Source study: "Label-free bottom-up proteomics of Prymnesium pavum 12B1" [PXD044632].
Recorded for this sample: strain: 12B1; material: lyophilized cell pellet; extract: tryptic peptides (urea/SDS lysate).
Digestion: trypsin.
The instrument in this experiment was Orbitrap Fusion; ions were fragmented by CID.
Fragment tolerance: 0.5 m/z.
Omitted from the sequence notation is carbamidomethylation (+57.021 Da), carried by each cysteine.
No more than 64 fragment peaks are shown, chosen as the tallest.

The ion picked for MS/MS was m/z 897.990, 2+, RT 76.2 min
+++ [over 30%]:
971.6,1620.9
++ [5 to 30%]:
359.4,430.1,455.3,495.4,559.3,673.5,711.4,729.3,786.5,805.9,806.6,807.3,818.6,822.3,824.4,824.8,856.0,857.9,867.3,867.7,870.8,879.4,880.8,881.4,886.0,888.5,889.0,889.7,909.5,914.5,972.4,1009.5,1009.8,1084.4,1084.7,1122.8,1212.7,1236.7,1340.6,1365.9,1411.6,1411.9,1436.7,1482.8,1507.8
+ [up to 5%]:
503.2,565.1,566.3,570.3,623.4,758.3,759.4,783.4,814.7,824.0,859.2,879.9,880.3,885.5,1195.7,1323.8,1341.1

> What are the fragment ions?
359.4: y3 +AIR, 430.1: y4 +A, 559.3: y5 +E, 673.5: y6 +N, 786.5: y7 +L, 914.5: y8 +Q, 971.6: y9 +G, 1084.7: y10 +I, 1212.7: y11 +Q, 1340.6: y12 +Q, 1411.9: y13 +A, 1482.8: y14 +A, 805.9: y15(2+) +Q, 455.3: b5, 711.4: b7 +QQ, 824.4: b8 +I, 881.4: b9 +G, 1009.5: b10 +Q, 1122.8: b11 +L, 1236.7: b12 +N, 1365.9: b13 +E, 1436.7: b14 +A, 1507.8: b15 +A, 1620.9: b16 +I, 1195.7: y11-NH3, 1323.8: y12-NH3, 565.1: b6-H2O, 566.3: b6-NH3, 889.0: prec-H2O(2+)

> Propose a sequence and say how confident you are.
{"LAQAAQQIGQLNEAAIR": "99%"}

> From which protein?
Intraflagellar transport protein 80 homolog (AB1Y20_016665, A0AB34IDM8), residues 727 to 743.

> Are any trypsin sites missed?
Count: 0.